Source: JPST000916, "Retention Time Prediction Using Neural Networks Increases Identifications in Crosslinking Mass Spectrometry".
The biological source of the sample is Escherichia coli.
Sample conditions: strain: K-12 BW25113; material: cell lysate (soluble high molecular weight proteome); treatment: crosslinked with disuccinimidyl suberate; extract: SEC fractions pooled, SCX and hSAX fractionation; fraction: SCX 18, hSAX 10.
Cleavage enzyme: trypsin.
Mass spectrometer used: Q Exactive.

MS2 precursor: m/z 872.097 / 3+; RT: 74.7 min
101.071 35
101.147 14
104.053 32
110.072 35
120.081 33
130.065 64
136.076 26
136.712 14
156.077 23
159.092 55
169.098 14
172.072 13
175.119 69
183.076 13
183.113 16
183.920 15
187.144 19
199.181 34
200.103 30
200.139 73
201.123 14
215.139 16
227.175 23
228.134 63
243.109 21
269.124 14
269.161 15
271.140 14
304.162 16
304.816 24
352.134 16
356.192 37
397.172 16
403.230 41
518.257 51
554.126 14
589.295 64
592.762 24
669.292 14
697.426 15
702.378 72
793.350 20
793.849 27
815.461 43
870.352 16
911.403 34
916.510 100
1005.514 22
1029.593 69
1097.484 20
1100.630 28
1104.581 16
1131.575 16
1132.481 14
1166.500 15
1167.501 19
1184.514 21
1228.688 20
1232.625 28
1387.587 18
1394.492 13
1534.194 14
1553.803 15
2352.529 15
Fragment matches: 175.119 y1; 304.162 y2; 403.230 y3; 518.257 y4; 589.295 y5; 702.378 y6; 815.461 y7; 916.510 y8; 1029.593 y9; 1100.630 y10; 1228.688 y11; 228.134 b2; 911.403 b8; 1097.484 b9; 1184.514 b10; 592.762 b10²⁺; 793.350 b14²⁺; 1166.500 b10-H2O; 200.139 a2; 187.144 int. IT-CO; 199.181 int. LL-CO; 200.103 int. AQ; 215.139 int. IT; 227.175 int. LL; 271.140 int. AQA; 101.071 imm(Q); 104.053 imm(M); 110.072 imm(H); 159.092 imm(W); 793.849 b14²⁺ iso1; 1167.501 b10-H2O iso1
Hits: {"NLMSEHAQWSMAQAITLLADVER": 0.99}
Theoretical neutral mass: 2613.2679 Da; Cleavages seen: 15 of 22; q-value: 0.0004; Precursor neutral mass: 2613.269 Da